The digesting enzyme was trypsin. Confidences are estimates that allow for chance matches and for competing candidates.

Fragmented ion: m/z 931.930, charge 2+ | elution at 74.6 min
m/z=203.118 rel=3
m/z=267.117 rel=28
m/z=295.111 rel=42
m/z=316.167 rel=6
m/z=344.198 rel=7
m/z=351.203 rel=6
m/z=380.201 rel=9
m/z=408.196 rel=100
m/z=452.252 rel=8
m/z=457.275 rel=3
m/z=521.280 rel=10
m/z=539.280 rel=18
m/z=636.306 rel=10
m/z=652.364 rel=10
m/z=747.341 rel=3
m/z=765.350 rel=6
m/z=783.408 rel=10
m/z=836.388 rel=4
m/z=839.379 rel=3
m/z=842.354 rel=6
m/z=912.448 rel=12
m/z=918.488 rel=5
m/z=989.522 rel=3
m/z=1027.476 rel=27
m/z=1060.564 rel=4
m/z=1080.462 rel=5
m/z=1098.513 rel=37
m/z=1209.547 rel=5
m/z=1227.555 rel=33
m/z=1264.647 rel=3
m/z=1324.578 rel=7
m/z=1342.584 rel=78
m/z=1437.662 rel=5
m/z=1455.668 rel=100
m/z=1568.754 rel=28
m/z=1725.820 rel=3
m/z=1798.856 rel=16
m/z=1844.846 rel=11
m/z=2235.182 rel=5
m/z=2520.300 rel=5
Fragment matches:
m/z 267.117: a2
m/z 295.111: b2
m/z 344.198: b3-CH4SO
m/z 351.203: y3
m/z 380.201: a3
m/z 408.196: b3
m/z 452.252: y4
m/z 521.280: b4
m/z 539.280: y5
m/z 636.306: b5
m/z 652.364: y6
m/z 747.341: b6-H2O
m/z 765.350: b6
m/z 783.408: y7
m/z 836.388: b7
m/z 912.448: y8
m/z 1027.476: y9
m/z 1080.462: b9
m/z 1098.513: y10
m/z 1209.547: y11-H2O
m/z 1227.555: y11
m/z 1324.578: b11
m/z 1342.584: y12
m/z 1437.662: y13-H2O
m/z 1455.668: y13
m/z 1568.754: y14
Plausible peptides:
#1 M(ox)FILDEADEMLSTGFK (confidence 99%)
Mods: oxidation on M1
Share of listed intensity explained: 89%
Backbone bonds with an ion: 12 of 15
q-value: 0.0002
Precursor neutral mass: 1861.845 Da
Residues the ladder does not order: M1-F2, G14-K16